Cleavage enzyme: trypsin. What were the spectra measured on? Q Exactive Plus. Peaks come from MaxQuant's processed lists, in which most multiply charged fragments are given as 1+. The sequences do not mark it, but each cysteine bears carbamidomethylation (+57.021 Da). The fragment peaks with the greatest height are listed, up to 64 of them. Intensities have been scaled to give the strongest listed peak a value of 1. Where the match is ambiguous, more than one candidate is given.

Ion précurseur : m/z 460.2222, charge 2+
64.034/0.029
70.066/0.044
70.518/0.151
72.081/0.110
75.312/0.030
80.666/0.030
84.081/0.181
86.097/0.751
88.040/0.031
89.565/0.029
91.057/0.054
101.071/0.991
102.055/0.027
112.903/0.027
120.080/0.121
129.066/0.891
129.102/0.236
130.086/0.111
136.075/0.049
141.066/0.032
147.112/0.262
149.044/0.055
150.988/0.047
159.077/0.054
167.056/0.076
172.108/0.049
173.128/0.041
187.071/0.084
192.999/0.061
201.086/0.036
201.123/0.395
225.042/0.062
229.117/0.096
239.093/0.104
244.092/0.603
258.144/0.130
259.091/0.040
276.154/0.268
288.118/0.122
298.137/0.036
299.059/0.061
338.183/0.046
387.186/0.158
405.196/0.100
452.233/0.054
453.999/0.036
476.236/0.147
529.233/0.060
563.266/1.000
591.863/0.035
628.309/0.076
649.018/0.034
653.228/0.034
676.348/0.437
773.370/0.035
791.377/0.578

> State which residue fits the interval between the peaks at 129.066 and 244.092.
It works out to 115.026, which fits aspartate (D) (residue mass 115.027).

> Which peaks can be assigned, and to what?
y1 (147.112), y2 (276.154), y3 (405.196), y4 (476.236), y5 (563.266), y6 (676.348), y7 (791.377), b2 (129.066), b3 (244.092), y1-H2O (129.102), y1-NH3 (130.086), y2-H2O (258.144), y3-H2O (387.186), y7-H2O (773.370), a2 (101.071), internal SA-H2O (141.066), internal SA (159.077), internal LS-CO (173.128), internal AD (187.071), internal AE (201.086), internal LS (201.123), internal DL (229.117), internal EE (259.091), internal SAE (288.118), imm(K-NH3) (84.081), imm(L/I) (86.097), imm(D) (88.040), imm(E) (102.055)

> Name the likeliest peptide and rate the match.
GADLSAEEK
ID confidence: 99%
Lower-ranked matches: n/a

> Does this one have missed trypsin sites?
No missed cleavages.